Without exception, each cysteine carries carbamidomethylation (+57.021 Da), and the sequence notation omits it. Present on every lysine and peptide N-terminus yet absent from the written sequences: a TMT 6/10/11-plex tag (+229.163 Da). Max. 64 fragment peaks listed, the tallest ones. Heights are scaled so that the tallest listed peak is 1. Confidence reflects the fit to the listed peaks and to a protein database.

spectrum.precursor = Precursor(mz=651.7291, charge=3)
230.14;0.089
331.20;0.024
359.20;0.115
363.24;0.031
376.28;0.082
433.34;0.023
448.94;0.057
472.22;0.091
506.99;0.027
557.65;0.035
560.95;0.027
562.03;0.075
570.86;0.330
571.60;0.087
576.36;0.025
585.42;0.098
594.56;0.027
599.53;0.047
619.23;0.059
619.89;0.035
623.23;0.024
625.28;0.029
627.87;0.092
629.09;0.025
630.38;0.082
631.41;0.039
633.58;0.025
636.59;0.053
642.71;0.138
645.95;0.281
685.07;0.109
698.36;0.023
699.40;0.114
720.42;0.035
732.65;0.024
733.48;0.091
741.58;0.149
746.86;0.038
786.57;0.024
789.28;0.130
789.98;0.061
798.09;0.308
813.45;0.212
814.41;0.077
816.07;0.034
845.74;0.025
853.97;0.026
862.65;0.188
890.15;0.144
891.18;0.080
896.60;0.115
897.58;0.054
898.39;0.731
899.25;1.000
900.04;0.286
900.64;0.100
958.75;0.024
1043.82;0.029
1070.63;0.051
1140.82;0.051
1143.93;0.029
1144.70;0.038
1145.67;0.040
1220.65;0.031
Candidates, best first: {"EIINNPFYKK": "confident"}
Formula: C84[13C]12H152N17[15N]3O22
Calculated mass: 1952.1704 Da
Mass error: -2.5 ppm
Share of listed intensity explained: 37%
Precursor neutral mass: 1952.165 Da
Order taken from the database: P6-F7
Fragment annotation: y5 2+ = 570.86, y9 2+ = 798.09, precursor-H2O 3+ = 645.95, b5 = 813.45, y8 2+ = 741.58, b1 = 359.20, y3 = 896.60, b4 = 699.40, y7 2+ = 685.07, b3 = 585.42, y6 2+ = 627.87, y2 = 733.48, b2 = 472.22, y1 = 376.28, b5 iso1 = 814.41, y3 2+ = 448.94, y3 iso1 = 897.58, y5 = 1140.82, b8 = 1220.65, a1 = 331.20

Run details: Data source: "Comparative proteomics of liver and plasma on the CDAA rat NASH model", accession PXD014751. Biological source: Rattus norvegicus. Sample details: strain: Han Wistar (RjHan:WI); time: 12 weeks on diet; diet: CDAA and CSAA animals mixed in one TMT plex. Digested with trypsin. The mass spectrometer used was Orbitrap Fusion Lumos, with CID as the fragmentation method. Fragments were measured at unit resolution, so match them within 0.5 m/z.